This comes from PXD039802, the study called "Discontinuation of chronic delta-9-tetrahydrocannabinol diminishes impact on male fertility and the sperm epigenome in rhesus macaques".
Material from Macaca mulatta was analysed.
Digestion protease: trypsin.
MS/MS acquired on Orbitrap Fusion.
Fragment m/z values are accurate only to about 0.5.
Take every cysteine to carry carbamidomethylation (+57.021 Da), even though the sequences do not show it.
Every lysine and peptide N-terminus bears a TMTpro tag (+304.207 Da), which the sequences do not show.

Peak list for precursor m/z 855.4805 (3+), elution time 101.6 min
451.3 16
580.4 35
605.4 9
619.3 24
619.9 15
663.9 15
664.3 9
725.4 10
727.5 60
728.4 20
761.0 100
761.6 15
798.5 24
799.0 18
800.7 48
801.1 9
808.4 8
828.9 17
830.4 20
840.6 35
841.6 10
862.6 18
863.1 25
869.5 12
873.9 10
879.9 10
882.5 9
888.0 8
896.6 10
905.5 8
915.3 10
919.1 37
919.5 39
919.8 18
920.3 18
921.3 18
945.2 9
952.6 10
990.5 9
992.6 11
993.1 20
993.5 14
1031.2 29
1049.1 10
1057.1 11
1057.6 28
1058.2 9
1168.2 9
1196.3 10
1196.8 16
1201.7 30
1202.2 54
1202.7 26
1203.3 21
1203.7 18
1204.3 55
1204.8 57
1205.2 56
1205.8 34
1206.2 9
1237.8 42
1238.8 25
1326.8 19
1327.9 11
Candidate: YVR[Deamidated]PGGGFVPNFQLFEK
ID confidence: more likely than not, 70%
Not ruled out: YVRPGGGFVPN[Deamidated]FQLFEK - less likely, 5%
Localization is not certain.
Peak annotations for the leading candidate:
451.3,y1
580.4,y2
727.5,y3
840.6,y4
1326.8,y8
663.9,y8++
921.3,y14++
992.6,b7
619.9,b9++
725.4,b11++
799.0,b12++
863.1,b13++
919.5,b14++
993.1,b15++
1057.6,b16++
728.4,y3 iso1
841.6,y4 iso1
1327.9,y8 iso1